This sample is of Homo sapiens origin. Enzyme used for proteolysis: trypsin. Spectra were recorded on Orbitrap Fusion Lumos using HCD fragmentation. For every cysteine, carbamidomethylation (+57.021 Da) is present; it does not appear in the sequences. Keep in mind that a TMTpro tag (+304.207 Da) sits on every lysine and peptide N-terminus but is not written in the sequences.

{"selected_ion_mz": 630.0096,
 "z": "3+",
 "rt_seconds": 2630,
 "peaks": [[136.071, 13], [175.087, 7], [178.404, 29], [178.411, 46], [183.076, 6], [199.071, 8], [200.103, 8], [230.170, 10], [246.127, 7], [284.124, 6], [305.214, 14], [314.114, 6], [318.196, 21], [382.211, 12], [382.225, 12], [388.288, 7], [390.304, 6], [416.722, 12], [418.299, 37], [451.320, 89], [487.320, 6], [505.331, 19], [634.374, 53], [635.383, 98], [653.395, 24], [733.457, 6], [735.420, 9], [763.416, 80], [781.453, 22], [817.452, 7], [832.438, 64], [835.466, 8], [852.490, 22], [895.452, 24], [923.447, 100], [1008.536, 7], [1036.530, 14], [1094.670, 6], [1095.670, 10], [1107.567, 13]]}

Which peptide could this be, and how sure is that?
ISEECIAQW(+15.99)K, 90%

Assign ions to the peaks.
internal-AQ: 200.103
cleaved tag: 305.214
a1: 390.304
b1: 418.299
y1: 451.320
b2-H2O: 487.320
b2: 505.331
b3: 634.374
y2-H2O: 635.383
y2: 653.395
a4: 735.420
b4: 763.416
y3: 781.453
y4-NH3: 835.466
y4: 852.490
a5: 895.452
b5: 923.447
a6: 1008.536
b6: 1036.530
b7: 1107.567